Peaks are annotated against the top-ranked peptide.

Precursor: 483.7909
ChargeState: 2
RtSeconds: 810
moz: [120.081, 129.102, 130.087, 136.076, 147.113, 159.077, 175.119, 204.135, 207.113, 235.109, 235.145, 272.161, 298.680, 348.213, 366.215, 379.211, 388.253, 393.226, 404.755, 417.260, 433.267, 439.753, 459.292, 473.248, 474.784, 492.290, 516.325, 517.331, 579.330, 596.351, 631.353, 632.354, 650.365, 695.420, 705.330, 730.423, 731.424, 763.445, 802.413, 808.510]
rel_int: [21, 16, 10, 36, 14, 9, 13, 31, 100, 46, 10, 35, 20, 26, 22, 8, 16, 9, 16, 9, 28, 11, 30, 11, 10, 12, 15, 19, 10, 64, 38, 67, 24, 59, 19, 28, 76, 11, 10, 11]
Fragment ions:
y1 +K	147.11
y2 +G	204.14
y4 +AI	388.25
y5 +A	459.29
y6 +H	596.35
y6 2+	298.68
y7 +V	695.42
y7 2+	348.21
y8 +I	808.51
y8 2+	404.76
y9 2+ +G	433.27
b2 +TG	159.08
b3 +I	272.16
b6 +VHA	579.33
b7 +A	650.37
b8 +I	763.45
y1-H2O	129.10
y1-NH3	130.09
b7-H2O	632.35
parent-H2O 2+	474.78
int VHAA	379.21
int HAAI	393.23
Possible identities:
#1 TGIVHAAIGK - 0.99
Modifications: none; Molecular formula: C43H75N13O12; Calculated monoisotopic mass: 965.5658 Da; Precursor error: +1.5 ppm; Share of listed intensity explained: 51%; Backbone bonds with an ion: 9 of 9; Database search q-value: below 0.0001; Organism: Cellulophaga lytica; Stretches of unproven order: none
Probably mixed in: SFVDVNKR, 2+, precursor 482.77. Ions: y1 175.12, b2 235.11, y3 417.26, y4 516.33, y5 631.35, y6 730.42

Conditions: Species listed for the study: Cellulophaga lytica and Pseudosulfitobacter pseudonitzschiae. Conditions of this sample: material: cells from agar colonies; medium: RMAR agar (1.2% agar). Digestion: trypsin. Fragmentation by HCD; spectra measured on Orbitrap Exploris 480.